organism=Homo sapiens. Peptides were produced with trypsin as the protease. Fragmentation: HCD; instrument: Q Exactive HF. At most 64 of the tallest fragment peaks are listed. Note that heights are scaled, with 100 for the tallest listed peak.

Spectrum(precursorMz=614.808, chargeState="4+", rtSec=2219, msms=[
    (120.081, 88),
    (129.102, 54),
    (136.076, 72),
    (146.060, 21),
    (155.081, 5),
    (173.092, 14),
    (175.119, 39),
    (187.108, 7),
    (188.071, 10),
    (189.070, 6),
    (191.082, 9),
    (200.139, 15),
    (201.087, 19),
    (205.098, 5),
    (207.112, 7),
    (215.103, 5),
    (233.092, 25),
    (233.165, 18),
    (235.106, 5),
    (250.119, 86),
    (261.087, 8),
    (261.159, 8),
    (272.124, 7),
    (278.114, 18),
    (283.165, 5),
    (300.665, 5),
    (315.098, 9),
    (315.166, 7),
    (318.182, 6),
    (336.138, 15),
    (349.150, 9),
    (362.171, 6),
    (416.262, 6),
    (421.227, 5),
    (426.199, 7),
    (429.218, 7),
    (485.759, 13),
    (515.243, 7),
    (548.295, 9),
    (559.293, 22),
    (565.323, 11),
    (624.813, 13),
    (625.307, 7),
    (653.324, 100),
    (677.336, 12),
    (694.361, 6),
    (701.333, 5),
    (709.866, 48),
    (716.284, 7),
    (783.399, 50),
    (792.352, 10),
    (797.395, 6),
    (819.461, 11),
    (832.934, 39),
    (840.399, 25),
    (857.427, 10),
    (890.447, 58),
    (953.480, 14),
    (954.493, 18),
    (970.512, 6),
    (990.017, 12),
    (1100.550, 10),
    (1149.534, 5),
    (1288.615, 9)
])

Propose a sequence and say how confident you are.
NYAEAKDVFLGMFLYEYARR [confident]

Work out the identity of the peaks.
{"immonium F": 120.081, "immonium Y": 136.076, "internal AE-CO": 173.092, "y1": 175.119, "internal DV-CO": 187.108, "internal GM": 189.070, "internal AK": 200.139, "internal AE": 201.087, "internal YA-CO": 207.112, "internal DV": 215.103, "internal FL-CO": 233.165, "internal YA": 235.106, "a2": 250.119, "b2-NH3": 261.087, "internal FL": 261.159, "internal AEA": 272.124, "b2": 278.114, "y4++": 283.165, "internal AKD": 315.166, "internal FLG": 318.182, "internal GMF": 336.138, "b3": 349.150, "internal DVF": 362.171, "y6++": 429.218, "y7++": 485.759, "y4-NH3": 548.295, "y8++": 559.293, "y4": 565.323, "y9++": 624.813, "y10++": 653.324, "y5": 694.361, "y11++": 709.866, "y12++": 783.399, "b7": 792.352, "y13++": 832.934, "y6-NH3": 840.399, "y6": 857.427, "y14++": 890.447, "y7-NH3": 953.480, "y15++": 954.493, "y7": 970.512, "y16++": 990.017, "y8-NH3": 1100.550, "y10-NH3": 1288.615}